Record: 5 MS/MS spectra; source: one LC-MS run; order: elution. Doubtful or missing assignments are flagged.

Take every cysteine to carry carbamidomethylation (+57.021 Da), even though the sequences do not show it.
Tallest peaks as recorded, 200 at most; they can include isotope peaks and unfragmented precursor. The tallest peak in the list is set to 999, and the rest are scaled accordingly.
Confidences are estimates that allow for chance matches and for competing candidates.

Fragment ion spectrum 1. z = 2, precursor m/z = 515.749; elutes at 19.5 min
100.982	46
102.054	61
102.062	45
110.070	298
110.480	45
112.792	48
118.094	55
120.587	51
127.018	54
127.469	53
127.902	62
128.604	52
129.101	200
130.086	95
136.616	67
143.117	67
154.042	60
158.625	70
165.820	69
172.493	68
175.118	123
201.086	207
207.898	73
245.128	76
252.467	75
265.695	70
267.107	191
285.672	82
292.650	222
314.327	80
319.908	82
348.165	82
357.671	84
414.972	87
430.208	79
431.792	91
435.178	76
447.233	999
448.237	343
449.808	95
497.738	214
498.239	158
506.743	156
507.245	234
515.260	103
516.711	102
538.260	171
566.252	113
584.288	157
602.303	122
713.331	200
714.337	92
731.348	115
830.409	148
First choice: no peptide assigned
Observed mass: 1029.483 Da

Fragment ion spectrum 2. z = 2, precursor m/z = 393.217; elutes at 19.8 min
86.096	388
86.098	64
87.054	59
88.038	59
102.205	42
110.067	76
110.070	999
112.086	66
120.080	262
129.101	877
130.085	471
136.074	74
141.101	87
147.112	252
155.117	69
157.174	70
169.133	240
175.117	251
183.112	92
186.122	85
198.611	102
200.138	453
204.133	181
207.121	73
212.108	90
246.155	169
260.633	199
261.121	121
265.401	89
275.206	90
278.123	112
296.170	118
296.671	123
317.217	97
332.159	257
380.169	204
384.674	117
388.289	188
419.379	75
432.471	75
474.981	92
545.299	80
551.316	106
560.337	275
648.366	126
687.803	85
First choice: HPYALGK, high
Chemical formula: C37H56N10O9 | Calculated monoisotopic mass: 784.4232 Da | Observed mass: 784.419 Da
Assignments: 110.070: imm H; 129.101: y1-H2O; 130.085: y1-NH3; 86.096: imm L/I; 332.159: int(PYA); 147.112: y1; 380.169: b3-H2O; 204.133: y2; 648.366: y6; 551.316: y5; 317.217: y3; 186.122: y2-H2O; 136.074: imm Y; 207.121: a2

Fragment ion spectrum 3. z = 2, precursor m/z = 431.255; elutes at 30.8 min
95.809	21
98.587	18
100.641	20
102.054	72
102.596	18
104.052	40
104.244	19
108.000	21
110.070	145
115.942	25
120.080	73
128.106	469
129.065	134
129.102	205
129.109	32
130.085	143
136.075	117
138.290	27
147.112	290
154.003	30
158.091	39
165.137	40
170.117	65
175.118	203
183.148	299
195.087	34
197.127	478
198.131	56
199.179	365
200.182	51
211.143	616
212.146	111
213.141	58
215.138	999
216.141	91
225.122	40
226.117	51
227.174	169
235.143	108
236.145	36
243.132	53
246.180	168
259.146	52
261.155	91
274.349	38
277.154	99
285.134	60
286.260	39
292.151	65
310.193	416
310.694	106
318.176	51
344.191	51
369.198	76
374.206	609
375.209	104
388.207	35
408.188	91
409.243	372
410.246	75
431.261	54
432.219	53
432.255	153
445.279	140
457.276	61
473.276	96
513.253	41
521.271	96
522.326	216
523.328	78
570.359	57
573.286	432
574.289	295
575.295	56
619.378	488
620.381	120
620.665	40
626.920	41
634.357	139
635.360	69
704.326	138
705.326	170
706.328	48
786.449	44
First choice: EIPLYVK, high
Chemical formula: C42H68N8O11 | Calculated monoisotopic mass: 860.5008 Da | Observed mass: 860.495 Da
Assignments: 215.138: a2; 374.206: int(PLY); 619.378: y5; 310.193: y5²⁺; 409.243: y3; 147.112: y1; 522.326: y4; 129.102: y1-H2O; 246.180: y2; 130.085: y1-NH3; 620.381: y5 isotope; 136.075: imm Y; 310.694: y5²⁺ isotope; 375.209: int(PLY) isotope; 473.276: int(PLYV); 216.141: a2 isotope; 523.328: y4 isotope; 410.246: y3 isotope; 102.054: a1; 243.132: b2; 225.122: b2-H2O

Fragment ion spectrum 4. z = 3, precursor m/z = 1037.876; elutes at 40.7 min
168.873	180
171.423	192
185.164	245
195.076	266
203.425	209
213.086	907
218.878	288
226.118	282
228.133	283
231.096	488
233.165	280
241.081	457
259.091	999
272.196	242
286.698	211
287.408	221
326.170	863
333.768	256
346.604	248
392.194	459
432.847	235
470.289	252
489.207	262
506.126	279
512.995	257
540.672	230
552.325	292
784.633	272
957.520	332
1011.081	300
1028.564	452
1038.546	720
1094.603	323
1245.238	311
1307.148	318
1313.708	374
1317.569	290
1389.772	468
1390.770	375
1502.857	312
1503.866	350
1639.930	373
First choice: EEINPDIILGNTYHLYLRPQTEILEK, high
Chemical formula: C141H223N35O44 | Calculated monoisotopic mass: 3110.6288 Da | Observed mass: 3110.606 Da
Assignments: 259.091: b2; 326.170: int(PDI); 231.096: a2; 1389.772: y11; 241.081: b2-H2O; 1390.770: y11 isotope; 1313.708: y22²⁺; 1639.930: y13; 1503.866: y12 isotope; 957.520: y8; 1094.603: y18²⁺; 1502.857: y12

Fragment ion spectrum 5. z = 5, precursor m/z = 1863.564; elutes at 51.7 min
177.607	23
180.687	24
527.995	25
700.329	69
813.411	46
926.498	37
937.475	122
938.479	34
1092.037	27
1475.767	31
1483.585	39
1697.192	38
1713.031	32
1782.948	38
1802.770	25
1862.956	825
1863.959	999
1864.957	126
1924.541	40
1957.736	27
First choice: unidentified
Observed mass: 9312.784 Da

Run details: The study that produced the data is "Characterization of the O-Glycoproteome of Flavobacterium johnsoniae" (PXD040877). Sample from Flavobacterium johnsoniae UW101. Conditions of this sample: strain: UW101; material: soluble fraction; extract: SDS-PAGE gel bands, trypsin digest. The digesting enzyme was trypsin. Instrument = Orbitrap Fusion Lumos.